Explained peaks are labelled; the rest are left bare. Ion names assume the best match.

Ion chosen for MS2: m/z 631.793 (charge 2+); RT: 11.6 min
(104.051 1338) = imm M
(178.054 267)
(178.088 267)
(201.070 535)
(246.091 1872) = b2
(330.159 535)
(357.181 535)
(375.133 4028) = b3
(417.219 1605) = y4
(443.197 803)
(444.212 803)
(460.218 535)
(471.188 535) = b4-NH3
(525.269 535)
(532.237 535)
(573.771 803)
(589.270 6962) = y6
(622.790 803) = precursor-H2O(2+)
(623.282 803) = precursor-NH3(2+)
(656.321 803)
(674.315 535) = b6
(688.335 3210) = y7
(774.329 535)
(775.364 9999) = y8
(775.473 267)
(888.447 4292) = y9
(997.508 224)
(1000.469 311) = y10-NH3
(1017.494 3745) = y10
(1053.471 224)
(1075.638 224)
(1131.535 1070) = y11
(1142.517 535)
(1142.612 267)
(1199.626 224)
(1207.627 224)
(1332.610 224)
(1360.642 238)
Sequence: MNELSVGDGANR [99%]
Mods: none; Calculated monoisotopic mass: 1261.5721 Da; Matched intensity: 80%; Backbone bonds with an ion: 7 of 11; Observed mass: 1261.571 Da; Order not fixed by the main ion series: G7-D8, G9-R12

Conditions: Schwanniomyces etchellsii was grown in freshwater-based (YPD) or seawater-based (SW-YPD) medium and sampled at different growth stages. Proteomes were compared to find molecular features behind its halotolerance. Experimental condition: organism: Schwanniomyces etchellsii; strain: CECT 11406; material: yeast cells. For digestion, trypsin was used. Acquisition instrument: TripleTOF 6600+.